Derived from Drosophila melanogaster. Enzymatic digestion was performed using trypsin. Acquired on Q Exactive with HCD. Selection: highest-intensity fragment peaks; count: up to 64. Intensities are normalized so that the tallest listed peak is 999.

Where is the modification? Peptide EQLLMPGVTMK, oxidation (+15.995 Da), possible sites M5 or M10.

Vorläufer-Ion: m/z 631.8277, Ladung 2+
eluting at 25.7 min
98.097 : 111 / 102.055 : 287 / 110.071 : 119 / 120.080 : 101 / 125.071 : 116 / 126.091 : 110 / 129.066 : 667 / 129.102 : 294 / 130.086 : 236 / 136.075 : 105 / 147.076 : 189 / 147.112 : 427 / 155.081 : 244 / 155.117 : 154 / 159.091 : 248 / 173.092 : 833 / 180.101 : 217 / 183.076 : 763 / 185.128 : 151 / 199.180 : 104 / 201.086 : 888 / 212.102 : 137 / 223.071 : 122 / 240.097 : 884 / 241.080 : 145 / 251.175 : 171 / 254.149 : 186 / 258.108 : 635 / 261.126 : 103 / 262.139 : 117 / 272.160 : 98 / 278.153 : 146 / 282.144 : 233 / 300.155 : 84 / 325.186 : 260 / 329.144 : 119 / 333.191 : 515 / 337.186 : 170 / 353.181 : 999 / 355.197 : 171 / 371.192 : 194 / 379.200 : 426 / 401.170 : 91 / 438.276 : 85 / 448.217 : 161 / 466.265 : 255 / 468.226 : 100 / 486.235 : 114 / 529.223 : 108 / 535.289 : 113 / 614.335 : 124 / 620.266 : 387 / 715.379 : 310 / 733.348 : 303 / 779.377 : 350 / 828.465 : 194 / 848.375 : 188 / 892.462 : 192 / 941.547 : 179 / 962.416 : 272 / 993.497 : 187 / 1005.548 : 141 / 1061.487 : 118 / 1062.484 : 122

With the modification on M5 there is a fit to y2 at 278.153, y3 at 379.200 and y5 at 535.289; with it on M10 there is not. The peptide is EQLLM[Oxidation]PGVTMK; the site is M5.

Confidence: high
Peak annotations:
102.055,a1
129.102,y1-H2O
130.086,y1-NH3
147.112,y1
240.097,b2-H2O
241.080,b2-NH3
254.149,internal-PGV
258.108,b2
261.126,y2-NH3
278.153,y2
353.181,b3-H2O
355.197,internal-PGVT
371.192,b3
379.200,y3
466.265,b4-H2O
486.235,internal-PGVTM
535.289,y5
614.335,y6-H2O
715.379,y7-CH4SO
779.377,y7
828.465,y8-CH4SO
892.462,y8
941.547,y9-CH4SO
1005.548,y9